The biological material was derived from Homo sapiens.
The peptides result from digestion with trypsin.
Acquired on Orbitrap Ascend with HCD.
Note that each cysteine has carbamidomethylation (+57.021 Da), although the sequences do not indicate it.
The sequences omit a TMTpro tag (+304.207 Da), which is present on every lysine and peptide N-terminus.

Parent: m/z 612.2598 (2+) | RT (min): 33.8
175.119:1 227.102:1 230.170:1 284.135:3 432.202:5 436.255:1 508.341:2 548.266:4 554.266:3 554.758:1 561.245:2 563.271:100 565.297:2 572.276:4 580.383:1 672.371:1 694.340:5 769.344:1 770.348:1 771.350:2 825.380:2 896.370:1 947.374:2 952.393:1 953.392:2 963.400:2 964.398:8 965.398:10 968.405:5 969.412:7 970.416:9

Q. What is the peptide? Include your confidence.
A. MEEMGS(+79.97)R (confident, 99%)

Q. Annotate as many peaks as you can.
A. y1 175.12, b1 436.26, b2 565.30, b3 694.34, b4 825.38, y4-H3PO4 432.20, y5-H3PO4 561.25, parent-H3PO4 2+ 563.27

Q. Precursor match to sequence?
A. Referenced to the computed m/z of 612.2597, the error is +0.2 ppm.